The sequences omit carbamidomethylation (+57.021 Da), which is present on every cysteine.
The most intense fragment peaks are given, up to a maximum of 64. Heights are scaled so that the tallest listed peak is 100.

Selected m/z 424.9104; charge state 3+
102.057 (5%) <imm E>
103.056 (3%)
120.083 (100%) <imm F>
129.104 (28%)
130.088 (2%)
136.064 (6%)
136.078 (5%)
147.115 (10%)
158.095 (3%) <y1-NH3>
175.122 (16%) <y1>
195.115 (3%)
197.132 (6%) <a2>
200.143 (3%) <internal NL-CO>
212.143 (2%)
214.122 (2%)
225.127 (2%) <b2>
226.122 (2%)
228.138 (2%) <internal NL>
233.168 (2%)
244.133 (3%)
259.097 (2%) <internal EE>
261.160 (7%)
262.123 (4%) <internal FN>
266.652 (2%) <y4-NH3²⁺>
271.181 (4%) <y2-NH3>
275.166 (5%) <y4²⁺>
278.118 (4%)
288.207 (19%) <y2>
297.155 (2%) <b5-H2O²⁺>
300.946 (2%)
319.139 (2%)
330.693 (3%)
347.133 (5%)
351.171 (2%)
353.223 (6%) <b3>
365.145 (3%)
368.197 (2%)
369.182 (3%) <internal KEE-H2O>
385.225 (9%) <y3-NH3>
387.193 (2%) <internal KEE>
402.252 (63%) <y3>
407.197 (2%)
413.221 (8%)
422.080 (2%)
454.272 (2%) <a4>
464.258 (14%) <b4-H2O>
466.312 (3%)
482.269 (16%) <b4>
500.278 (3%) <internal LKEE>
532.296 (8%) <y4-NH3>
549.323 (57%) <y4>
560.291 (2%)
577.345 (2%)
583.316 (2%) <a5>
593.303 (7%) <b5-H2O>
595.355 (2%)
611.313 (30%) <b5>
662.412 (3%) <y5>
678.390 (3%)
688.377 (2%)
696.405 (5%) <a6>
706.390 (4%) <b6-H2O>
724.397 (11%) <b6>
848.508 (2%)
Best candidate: [Glu->pyro-Glu]-ELKEELFNLR (0.70)
Measured neutral mass: 1271.709 Da

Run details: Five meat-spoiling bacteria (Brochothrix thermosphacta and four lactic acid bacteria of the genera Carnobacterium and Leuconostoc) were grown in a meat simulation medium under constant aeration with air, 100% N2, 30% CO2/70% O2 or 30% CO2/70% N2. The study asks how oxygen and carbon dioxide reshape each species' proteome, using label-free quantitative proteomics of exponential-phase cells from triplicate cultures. Sample details: material: bacterial cells; medium: meat simulation medium; time: exponential growth phase. The peptides come from proteins digested with trypsin. How were the spectra acquired? On Q Exactive HF-X, using HCD.